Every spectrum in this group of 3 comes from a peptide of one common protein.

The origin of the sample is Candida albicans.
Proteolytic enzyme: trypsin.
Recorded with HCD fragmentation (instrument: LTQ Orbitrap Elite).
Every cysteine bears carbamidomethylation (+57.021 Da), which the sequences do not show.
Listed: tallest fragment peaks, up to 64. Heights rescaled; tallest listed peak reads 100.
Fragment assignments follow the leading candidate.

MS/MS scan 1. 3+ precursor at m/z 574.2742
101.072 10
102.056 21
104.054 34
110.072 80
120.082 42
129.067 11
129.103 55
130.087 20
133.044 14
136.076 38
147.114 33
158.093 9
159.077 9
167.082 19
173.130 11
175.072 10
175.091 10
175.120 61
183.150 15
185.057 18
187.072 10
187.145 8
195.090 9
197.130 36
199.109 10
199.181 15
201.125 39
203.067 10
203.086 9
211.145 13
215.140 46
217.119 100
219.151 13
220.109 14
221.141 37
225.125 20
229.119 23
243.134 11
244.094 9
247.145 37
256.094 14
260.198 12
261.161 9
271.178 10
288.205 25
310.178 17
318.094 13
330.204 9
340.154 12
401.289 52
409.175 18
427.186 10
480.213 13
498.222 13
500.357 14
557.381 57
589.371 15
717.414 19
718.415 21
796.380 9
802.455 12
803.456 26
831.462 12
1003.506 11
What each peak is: 175.12 y1; 288.21 y2; 401.29 y3; 500.36 y4; 557.38 y5; 717.41 y6; 831.46 y7; 1003.51 y9; 796.38 y15++; 243.13 b2; 158.09 y1-NH3; 271.18 y2-NH3; 225.13 b2-H2O; 340.15 b3-H2O; 427.19 b4-H2O; 498.22 b5-H2O; 102.06 a1; 215.14 a2; 244.09 int(AGD); 104.05 imm M; 133.04 imm C(cam)
Best match: ELDSAMAGDNCGVLLR
Reliability: very high
Close rivals: none

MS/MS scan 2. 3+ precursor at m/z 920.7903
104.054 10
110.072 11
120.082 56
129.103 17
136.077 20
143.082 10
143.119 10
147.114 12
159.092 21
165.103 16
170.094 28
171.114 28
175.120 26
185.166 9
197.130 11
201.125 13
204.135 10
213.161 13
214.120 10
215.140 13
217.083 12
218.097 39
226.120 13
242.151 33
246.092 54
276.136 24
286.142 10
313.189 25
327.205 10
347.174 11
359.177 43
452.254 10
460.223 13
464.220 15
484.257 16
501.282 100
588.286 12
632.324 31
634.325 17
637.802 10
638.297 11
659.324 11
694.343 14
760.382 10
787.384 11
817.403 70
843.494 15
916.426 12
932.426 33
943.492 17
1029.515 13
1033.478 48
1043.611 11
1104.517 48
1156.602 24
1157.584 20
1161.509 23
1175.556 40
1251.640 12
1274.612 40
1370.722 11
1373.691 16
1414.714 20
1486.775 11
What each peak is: 175.12 y1; 501.28 y4; 632.32 y5; 760.38 y6; 817.40 y7; 932.43 y8; 1033.48 y9; 1104.52 y10; 1175.56 y11; 1373.69 y13; 1486.78 y14; 246.09 b2; 359.18 b3; 460.22 b4; 588.29 b6; 659.32 b7; 787.38 b8; 1161.51 b12; 484.26 y4-NH3; 218.10 a2; 143.08 int(AA); 143.12 int(VA-CO); 171.11 int(VA); 185.17 int(IV-CO); 197.13 int(IT-H2O); 213.16 int(IV); 215.14 int(IT); 217.08 int(TD); 226.12 int(PQ); 242.15 int(GAI); 104.05 imm M
Best match: NMITGAAQMDGAIIVVAATDGQMPQTR
Reliability: very high
Close rivals: none

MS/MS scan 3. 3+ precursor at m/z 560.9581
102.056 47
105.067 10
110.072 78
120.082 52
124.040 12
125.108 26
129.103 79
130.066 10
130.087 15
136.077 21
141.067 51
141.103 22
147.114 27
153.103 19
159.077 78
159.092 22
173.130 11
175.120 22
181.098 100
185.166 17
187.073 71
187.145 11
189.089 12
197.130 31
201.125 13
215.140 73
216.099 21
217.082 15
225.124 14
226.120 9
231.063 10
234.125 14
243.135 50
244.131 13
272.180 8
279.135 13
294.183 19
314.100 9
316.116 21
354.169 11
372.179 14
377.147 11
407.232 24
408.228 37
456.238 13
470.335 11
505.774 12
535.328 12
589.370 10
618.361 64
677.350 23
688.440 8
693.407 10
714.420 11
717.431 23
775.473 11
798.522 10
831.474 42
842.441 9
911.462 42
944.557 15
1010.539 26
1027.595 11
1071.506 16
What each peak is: 147.11 y1; 407.23 y3; 535.33 y4; 911.46 y8; 456.24 y8++; 1010.54 y9; 505.77 y9++; 187.07 b2; 316.12 b3; 129.10 y1-H2O; 130.09 y1-NH3; 159.08 a2; 354.17 int(EEI-H2O); 372.18 int(EEI); 377.15 int(GGFD); 102.06 imm E; 120.08 imm F; 136.08 imm Y
Best match: GEEIEIVGGFDKPYK
Reliability: very high
Close rivals: none

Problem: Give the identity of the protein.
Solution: Elongation factor Tu (TUF1, Q5ABC3).

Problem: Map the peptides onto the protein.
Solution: NMITGAAQMDGAIIVVAATDGQMPQTR (115-141), GEEIEIVGGFDKPYK (266-280), ELDSAMAGDNCGVLLR (292-307).

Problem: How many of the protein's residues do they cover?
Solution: Of the 426 residues in the protein, the peptides cover 58, or 14%.